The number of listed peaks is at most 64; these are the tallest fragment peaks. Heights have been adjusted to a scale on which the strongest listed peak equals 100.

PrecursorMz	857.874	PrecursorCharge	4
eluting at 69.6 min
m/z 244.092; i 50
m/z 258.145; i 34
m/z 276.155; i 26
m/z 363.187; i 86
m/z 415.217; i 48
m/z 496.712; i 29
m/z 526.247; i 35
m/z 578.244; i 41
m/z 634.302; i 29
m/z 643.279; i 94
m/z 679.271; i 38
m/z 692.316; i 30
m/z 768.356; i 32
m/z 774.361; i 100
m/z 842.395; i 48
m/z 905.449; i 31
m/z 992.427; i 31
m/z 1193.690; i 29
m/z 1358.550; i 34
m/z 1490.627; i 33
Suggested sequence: NEDQRPHDYSDM[Oxidation]DKFPRPSHADFTYSEK
ID confidence: fairly high, 90%
Not ruled out: none
PTMs: oxidation on M12
Cleavages seen: 10 of 27
Taxon: Saccharomyces cerevisiae
Neutral mass: 3427.467 Da
Order not shown by the fragments: N1-E2, D3-R5, P6-D8, S10-D11, M12-D13, K14-D22, F23-T24, E27-K28
Fragment matches: 774.361 [y6]; 643.279 [b5]; 363.187 [y3]; 244.092 [b2]; 578.244 [b9++]; 679.271 [b11++]; 526.247 [y4]; 258.145 [y2-H2O]; 905.449 [y15++]; 496.712 [b8++]; 276.155 [y2]

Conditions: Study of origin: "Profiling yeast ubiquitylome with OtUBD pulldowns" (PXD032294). Taxonomy: Saccharomyces cerevisiae. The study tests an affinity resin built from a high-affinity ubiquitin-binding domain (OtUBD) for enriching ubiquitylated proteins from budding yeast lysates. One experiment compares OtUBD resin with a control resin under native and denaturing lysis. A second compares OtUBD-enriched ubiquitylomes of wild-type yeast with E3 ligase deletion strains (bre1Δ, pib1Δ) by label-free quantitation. Yeast grown in YPD to mid-log phase and lysed by cryogrinding with NEM. Lysate was native or urea-denatured, then pulled down with OtUBD or control resin and eluted with glycine pH 2.5. Proteins were MMTS-alkylated, trypsin-digested and analysed by LC-MS/MS on a Q Exactive. The sample: material: whole cell lysate, affinity pulldown eluate; medium: YPD; time: mid-exponential phase. Cleaved with trypsin. Instrument used: Q Exactive.